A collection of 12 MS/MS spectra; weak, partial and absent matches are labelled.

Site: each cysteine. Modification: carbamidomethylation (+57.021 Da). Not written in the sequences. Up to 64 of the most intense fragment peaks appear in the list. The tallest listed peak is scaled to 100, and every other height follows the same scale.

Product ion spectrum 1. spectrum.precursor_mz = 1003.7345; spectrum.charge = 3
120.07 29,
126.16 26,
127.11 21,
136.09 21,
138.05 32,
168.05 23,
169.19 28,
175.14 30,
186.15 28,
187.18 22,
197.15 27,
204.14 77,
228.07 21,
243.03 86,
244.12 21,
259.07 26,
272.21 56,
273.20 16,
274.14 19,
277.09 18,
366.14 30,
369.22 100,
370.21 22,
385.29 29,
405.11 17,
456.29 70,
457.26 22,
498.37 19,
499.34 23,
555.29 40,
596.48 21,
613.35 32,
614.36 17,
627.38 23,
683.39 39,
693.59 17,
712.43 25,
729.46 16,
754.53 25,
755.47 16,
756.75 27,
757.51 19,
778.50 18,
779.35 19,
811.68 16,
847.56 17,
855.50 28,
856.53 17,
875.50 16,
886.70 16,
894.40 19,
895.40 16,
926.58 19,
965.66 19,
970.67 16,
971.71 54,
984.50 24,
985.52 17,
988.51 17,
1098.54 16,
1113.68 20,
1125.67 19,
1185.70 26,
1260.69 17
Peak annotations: no assignments
Suggested sequence: none found

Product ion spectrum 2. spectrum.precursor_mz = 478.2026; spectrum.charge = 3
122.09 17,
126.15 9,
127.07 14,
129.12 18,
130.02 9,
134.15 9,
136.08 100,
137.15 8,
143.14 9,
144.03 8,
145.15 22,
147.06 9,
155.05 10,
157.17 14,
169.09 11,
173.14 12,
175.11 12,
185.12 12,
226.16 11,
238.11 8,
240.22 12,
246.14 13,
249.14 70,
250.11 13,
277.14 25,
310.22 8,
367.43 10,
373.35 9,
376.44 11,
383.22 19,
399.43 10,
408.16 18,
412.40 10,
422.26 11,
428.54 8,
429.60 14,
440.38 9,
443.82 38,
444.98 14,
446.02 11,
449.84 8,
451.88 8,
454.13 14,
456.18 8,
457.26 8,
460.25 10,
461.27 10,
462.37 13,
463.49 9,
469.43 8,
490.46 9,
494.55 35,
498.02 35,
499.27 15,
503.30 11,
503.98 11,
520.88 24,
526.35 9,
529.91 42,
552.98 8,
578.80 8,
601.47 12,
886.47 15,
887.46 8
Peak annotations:
y1	175.11
y2	246.14
y3	383.22
y10²⁺	578.80
b2	277.14
y7-H3PO4²⁺	408.16
y8-H3PO4²⁺	443.82
y9-H3PO4²⁺	494.55
y10-H3PO4²⁺	529.91
a2	249.14
immonium Y	136.08
Suggested sequence: YLATAS(ph)TM(ox)DHAR
Match confidence: 0.80
Alternatives: YLATAST(ph)M(ox)DHAR, 0.20
Too few site-determining ions to place the modification firmly.
Protein match: Myelin basic protein (MBP, P02686)
Species: Homo sapiens

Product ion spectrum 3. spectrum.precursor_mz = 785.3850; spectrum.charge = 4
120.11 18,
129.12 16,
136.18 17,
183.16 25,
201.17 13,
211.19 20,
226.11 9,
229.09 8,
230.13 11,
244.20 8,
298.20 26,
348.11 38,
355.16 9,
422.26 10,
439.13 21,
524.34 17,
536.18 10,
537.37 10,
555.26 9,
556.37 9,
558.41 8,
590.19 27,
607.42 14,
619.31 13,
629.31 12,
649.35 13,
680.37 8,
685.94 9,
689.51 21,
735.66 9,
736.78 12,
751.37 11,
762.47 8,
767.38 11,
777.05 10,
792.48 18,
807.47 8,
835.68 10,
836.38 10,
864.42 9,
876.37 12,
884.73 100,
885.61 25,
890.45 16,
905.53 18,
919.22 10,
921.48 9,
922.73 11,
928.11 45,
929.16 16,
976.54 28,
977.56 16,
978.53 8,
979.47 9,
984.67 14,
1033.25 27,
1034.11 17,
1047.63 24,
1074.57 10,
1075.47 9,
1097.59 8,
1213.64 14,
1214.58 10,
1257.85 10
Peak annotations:
y3	422.26
y6	751.37
y7	864.42
y8	979.47
y10	1213.64
y10²⁺	607.42
y14²⁺	807.47
y15²⁺	836.38
y16²⁺	884.73
y16³⁺	590.19
y17²⁺	928.11
y17³⁺	619.31
y18²⁺	984.67
y19²⁺	1033.25
b7	680.37
b9	890.45
b11	1074.57
b9-H3PO4	792.48
b10-H3PO4	905.53
b11-H3PO4	976.54
b15-H3PO4²⁺	685.94
a6	555.26
b11-H3PO4 M+1	977.56
b11 M+1	1075.47
y10 M+1	1214.58
Suggested sequence: ASGSLS(ph)PPILAPLSPGAEISPHDLSLESCR
Match confidence: 0.65
Alternatives: ASGS(ph)LSPPILAPLSPGAEISPHDLSLESCR, 0.20; AS(ph)GSLSPPILAPLSPGAEISPHDLSLESCR, 0.15
Too few site-determining ions to place the modification firmly.
Protein match: SH2B adapter protein 1 (SH2B1, Q9NRF2)
Species: Homo sapiens

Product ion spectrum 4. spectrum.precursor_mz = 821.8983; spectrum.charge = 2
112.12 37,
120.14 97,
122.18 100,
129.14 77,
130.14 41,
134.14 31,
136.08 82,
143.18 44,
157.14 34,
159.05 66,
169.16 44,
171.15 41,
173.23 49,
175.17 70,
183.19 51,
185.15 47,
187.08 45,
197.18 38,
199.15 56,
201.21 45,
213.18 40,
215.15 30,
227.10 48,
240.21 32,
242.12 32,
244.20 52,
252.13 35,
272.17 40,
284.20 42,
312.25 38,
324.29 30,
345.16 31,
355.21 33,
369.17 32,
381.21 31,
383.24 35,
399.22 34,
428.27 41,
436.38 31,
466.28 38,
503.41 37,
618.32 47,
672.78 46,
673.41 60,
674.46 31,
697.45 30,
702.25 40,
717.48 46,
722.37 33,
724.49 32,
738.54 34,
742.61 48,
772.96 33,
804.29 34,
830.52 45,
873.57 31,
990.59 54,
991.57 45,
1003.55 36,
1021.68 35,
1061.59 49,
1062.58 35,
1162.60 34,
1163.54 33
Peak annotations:
y1	175.17
y4	503.41
y5	618.32
y6	717.48
y7	830.52
y8	990.59
y9	1061.59
y10	1162.60
b2	201.21
y1-H2O	157.14
b2-H2O	183.19
b4-H3PO4	383.24
a2	173.23
precursor-H3PO4²⁺	772.96
y9 M+1	1062.58
Suggested sequence: VTS(ph)LTACLVDQSLR
Match confidence: 0.95
Alternatives: none close
PTMs: phosphorylation on S3
Formula: C65H116N19O26PS
Calculated mass: 1641.7797 Da
Bonds covered: 9 of 13
Protein match: Thy-1 membrane glycoprotein (THY1, P04216)
Species: Homo sapiens
Residues whose order the peaks leave open: V1-T2, S3-L4, Q11-L13

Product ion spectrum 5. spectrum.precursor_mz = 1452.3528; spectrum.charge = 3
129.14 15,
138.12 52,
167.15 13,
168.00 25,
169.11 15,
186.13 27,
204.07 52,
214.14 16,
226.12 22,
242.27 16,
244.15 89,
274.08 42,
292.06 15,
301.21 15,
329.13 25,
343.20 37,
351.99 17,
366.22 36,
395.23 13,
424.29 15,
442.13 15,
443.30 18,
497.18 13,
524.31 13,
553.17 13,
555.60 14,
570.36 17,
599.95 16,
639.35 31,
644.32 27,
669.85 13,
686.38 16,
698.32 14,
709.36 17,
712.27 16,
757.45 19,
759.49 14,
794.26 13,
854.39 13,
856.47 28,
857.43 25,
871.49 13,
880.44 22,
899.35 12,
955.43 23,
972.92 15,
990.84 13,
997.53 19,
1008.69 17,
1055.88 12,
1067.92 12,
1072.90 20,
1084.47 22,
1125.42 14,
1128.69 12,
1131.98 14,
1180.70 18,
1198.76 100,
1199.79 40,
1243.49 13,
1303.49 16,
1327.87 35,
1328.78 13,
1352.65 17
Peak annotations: no assignments
Suggested sequence: unknown

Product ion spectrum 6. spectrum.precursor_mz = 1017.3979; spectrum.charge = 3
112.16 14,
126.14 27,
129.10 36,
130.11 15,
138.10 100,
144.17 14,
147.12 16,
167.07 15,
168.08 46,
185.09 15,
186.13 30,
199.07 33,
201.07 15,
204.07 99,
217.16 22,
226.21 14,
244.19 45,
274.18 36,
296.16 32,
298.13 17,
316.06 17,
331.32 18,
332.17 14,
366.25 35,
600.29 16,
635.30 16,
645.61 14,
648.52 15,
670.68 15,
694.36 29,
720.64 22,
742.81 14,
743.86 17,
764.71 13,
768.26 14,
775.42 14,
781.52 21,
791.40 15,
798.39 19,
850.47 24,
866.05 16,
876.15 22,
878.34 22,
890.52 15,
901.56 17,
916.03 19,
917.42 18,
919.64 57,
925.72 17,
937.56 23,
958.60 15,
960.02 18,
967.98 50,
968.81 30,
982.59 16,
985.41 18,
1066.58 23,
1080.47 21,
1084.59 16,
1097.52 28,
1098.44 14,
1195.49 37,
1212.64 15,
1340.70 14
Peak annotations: no assignments
Suggested sequence: not identified

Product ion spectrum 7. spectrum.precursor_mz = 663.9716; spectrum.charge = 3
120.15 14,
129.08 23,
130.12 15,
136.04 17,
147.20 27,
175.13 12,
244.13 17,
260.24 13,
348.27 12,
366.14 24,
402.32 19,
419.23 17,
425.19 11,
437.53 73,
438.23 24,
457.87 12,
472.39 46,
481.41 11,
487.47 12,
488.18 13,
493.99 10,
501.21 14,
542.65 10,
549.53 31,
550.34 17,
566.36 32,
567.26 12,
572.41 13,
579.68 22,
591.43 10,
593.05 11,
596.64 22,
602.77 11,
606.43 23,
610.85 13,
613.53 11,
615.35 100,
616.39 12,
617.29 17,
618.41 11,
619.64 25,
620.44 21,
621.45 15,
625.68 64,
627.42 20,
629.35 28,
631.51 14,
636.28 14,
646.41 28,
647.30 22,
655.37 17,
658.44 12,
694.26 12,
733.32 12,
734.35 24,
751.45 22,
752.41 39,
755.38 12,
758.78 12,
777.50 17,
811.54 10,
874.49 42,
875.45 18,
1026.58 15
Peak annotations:
y1	147.20
y2	260.24
y5	617.29
y6	777.50
y7	874.49
b7	751.45
y8-H3PO4²⁺	472.39
b3-H2O	348.27
b4-H2O	419.23
b6-H2O	646.41
precursor-H3PO4³⁺	631.51
y7 M+1	875.45
Suggested sequence: LDHALNSPTS(ph)PCEEVIK
Match confidence: 0.80
Alternatives: LDHALNSPT(ph)SPCEEVIK, 0.15
Too few site-determining ions to place the modification firmly.
Protein match: Phytanoyl-CoA hydroxylase-interacting protein-like (PHYHIPL, Q96FC7)
Species: Homo sapiens

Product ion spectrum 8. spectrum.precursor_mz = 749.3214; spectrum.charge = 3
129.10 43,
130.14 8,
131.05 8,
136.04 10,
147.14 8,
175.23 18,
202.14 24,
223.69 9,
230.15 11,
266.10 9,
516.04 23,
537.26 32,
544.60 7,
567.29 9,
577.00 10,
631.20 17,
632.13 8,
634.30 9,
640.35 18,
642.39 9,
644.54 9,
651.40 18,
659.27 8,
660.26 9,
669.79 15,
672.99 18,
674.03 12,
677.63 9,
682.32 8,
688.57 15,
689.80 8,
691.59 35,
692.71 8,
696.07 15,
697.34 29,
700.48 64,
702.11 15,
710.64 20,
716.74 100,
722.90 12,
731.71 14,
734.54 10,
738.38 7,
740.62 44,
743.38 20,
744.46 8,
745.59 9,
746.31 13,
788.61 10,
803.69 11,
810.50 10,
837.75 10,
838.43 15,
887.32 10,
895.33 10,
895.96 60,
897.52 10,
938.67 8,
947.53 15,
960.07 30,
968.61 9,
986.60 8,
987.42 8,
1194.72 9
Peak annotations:
y1	175.23
y4	537.26
y5	697.34
y6	810.50
y7	897.52
y8	968.61
y10	1194.72
y13²⁺	738.38
y17²⁺	947.53
b2	129.10
b20³⁺	691.59
b20-H3PO4²⁺	987.42
y12²⁺ or b15-H3PO4²⁺	669.79
precursor-H3PO4³⁺	716.74
immonium Y	136.04
Suggested sequence: AGGS(ph)PASYHGSPEASLCPQHR
Match confidence: 0.70
Alternatives: AGGSPAS(ph)YHGSPEASLCPQHR, 0.15; AGGSPASY(ph)HGSPEASLCPQHR, 0.10
Too few site-determining ions to place the modification firmly.
Protein match: Epsin-2 (EPN2, O95208)
Species: Homo sapiens

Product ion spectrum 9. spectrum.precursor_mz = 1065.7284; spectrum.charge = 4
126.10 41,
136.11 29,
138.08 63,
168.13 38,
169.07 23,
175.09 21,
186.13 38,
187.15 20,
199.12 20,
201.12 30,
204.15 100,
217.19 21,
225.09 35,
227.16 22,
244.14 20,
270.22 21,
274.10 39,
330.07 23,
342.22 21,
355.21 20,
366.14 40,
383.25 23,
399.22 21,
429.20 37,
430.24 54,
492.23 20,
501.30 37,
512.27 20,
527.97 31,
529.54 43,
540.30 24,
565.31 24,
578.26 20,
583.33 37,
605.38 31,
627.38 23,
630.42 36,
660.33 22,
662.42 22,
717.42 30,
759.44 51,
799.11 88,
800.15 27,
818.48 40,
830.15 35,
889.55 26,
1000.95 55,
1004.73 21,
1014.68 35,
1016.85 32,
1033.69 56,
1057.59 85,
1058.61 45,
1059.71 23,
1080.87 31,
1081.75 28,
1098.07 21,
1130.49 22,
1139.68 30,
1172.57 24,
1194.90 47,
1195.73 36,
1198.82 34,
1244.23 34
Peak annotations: no assignments
Suggested sequence: no peptide assigned

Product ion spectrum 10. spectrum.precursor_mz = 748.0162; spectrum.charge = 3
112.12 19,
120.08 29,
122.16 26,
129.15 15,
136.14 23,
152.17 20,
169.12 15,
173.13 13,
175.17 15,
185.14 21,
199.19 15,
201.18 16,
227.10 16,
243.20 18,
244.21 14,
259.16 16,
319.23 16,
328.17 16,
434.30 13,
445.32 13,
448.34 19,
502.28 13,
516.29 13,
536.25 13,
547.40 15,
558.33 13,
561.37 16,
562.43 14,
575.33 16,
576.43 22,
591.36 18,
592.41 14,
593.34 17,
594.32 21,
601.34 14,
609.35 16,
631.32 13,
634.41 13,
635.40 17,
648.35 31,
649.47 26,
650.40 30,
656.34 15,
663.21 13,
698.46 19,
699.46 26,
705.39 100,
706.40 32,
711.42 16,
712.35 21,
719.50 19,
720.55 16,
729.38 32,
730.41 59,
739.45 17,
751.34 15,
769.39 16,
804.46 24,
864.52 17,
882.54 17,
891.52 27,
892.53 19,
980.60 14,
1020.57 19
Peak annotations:
y1	175.17
y3	319.23
y4	448.34
y5	561.37
y6	648.35
y7	705.39
y8	804.46
y9	891.52
y10	1020.57
y11²⁺	575.33
b5	594.32
y6-NH3	631.32
b2-H3PO4	185.14
b6-H3PO4	609.35
b7-H3PO4 or b13²⁺	769.39
b8-H3PO4 or y16²⁺	882.54
y18²⁺ or b8	980.60
y7 M+1	706.40
y9 M+1	892.53
Suggested sequence: TT(ph)PVDLCLLEESVGSLEGSR
Match confidence: 0.80
Alternatives: T(ph)TPVDLCLLEESVGSLEGSR, 0.15
Too few site-determining ions to place the modification firmly.
Protein match: Protein mono-ADP-ribosyltransferase PARP4 (PARP4, Q9UKK3)
Species: Homo sapiens

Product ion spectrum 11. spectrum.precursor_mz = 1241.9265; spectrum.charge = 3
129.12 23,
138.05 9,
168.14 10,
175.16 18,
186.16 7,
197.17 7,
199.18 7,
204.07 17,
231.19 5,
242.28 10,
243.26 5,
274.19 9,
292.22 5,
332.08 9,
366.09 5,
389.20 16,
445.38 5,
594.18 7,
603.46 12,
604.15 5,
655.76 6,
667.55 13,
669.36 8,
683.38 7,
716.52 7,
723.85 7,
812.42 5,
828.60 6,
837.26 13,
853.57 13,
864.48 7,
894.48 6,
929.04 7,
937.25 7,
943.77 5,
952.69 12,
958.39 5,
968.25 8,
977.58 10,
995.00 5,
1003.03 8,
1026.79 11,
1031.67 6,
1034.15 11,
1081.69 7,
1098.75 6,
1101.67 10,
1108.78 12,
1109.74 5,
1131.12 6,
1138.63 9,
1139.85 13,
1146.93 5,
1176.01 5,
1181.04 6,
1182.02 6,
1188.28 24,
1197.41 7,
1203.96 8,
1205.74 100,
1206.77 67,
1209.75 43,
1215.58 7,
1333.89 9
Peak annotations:
y1	175.16
y3	389.20
y6	716.52
y7	853.57
y8	952.69
y10	1108.78
y11	1205.74
y11²⁺	603.46
y12	1333.89
y12²⁺	667.55
y16²⁺	894.48
y18²⁺	1003.03
y21²⁺	1181.04
b6	683.38
b7	812.42
b10	1197.41
b17²⁺	1026.79
y22-H3PO4²⁺	1215.58
b17-H3PO4²⁺	977.58
b18-H3PO4²⁺	1034.15
b20-H3PO4²⁺	1146.93
y15²⁺ or y22-H2O³⁺	837.26
b19²⁺ or y29³⁺	1139.85
precursor-H3PO4³⁺	1209.75
y10 M+1	1109.74
y11 M+1	1206.77
Suggested sequence: GSYM(ox)EVEDNRS(ph)QVETDDLILKPGVVHVIDVDR
Match confidence: 0.70
Alternatives: GSYM(ox)EVEDNRSQVET(ph)DDLILKPGVVHVIDVDR, 0.20; GS(ph)YM(ox)EVEDNRSQVETDDLILKPGVVHVIDVDR, 0.05
Too few site-determining ions to place the modification firmly.
Protein match: Aquaporin-4 (AQP4, P55087)
Species: Homo sapiens

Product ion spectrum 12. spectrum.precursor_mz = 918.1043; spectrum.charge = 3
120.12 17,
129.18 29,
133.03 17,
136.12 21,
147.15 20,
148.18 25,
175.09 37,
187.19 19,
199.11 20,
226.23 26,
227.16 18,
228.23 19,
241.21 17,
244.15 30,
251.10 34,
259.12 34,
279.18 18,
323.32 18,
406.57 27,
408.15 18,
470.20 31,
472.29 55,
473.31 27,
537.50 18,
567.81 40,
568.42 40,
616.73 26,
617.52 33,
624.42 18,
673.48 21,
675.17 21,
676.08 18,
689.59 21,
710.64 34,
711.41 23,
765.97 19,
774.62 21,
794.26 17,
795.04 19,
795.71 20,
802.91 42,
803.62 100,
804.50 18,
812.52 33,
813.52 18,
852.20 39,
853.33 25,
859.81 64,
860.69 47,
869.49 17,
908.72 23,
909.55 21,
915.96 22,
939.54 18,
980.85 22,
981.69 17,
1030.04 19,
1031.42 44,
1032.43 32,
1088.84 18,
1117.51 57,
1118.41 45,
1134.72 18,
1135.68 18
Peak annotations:
y4	472.29
y7	812.52
y10	1135.68
y12²⁺	673.48
y16²⁺	852.20
y17²⁺	908.72
y19²⁺	1030.04
y11-H3PO4	1134.72
y12-H3PO4²⁺	624.42
y13-H3PO4²⁺	675.17
y14-H3PO4²⁺	710.64
y15-H3PO4²⁺	774.62
y16-H3PO4²⁺	802.91
y19-H3PO4²⁺	980.85
y21-H3PO4²⁺	1088.84
a2	147.15
y1 or b2	175.09
b3-H2O or y2-H2O	244.15
y16³⁺ or y10²⁺	568.42
y7 M+1	813.52
Suggested sequence: SSSCGDTELLGQATLPVGS(ph)PSRPLSR
Match confidence: 0.95
Alternatives: none close
PTMs: phosphorylation on S19
Formula: C110H187N34O44PS
Calculated mass: 2751.2899 Da
Bonds covered: 7 of 25
Protein match: Phospholipid transfer protein C2CD2L (C2CD2L, O14523)
Species: Homo sapiens
Residues whose order the peaks leave open: S1-T7, E8-L9, G11-T14, L15-P16, V17-S19, P20-R22, P23-R26

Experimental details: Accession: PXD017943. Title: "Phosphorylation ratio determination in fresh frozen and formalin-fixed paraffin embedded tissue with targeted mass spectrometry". The sample derives from Homo sapiens. The experiment used Orbitrap Fusion Lumos as its mass spectrometer. Fragment masses are of low resolution, good to about 0.5 m/z.